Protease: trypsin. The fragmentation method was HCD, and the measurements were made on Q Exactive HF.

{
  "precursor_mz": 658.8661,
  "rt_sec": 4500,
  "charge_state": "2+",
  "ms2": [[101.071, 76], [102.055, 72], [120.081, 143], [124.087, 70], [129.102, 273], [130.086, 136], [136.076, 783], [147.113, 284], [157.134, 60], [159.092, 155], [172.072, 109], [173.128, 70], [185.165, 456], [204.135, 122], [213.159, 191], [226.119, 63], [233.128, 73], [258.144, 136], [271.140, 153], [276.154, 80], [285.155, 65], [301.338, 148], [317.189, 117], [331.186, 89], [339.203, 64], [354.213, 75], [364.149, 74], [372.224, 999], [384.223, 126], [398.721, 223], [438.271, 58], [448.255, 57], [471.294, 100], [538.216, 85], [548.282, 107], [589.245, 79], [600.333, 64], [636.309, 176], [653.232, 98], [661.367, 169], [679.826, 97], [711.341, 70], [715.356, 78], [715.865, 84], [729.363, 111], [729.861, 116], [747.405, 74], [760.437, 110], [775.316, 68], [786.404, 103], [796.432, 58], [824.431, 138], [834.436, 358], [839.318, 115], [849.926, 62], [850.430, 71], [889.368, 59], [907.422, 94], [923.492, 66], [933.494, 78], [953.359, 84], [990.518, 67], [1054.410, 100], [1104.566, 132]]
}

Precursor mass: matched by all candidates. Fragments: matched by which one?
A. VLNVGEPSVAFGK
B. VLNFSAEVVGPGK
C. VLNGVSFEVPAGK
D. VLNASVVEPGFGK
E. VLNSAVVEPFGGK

Result: C, VLNGVSFEVPAGK. The matched b and y ions number 7 for A, 5 for B, 12 for C, 5 for D and 5 for E.

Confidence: very high, 99%
What each peak is:
imm E: 102.055
imm F: 120.081
y1-18: 129.102
y1-17: 130.086
y1: 147.113
a2: 185.165
y2: 204.135
b2: 213.159
int. PAG: 226.119
y3-17: 258.144
int. NGV: 271.140
int. LNG: 285.155
y4-18: 354.213
int. SFE: 364.149
y4: 372.224
b4: 384.223
y5: 471.294
y6: 600.333
y7: 747.405
y8: 834.436
y9: 933.494
y10: 990.518
y11: 1104.566
Probably co-isolated: YPIEHGIITNWDDM[Oxidation]EK, 3+, precursor 659.64. Ions: y2 276.154, y4 538.216, y6 839.318, b8 923.492, y8 1054.410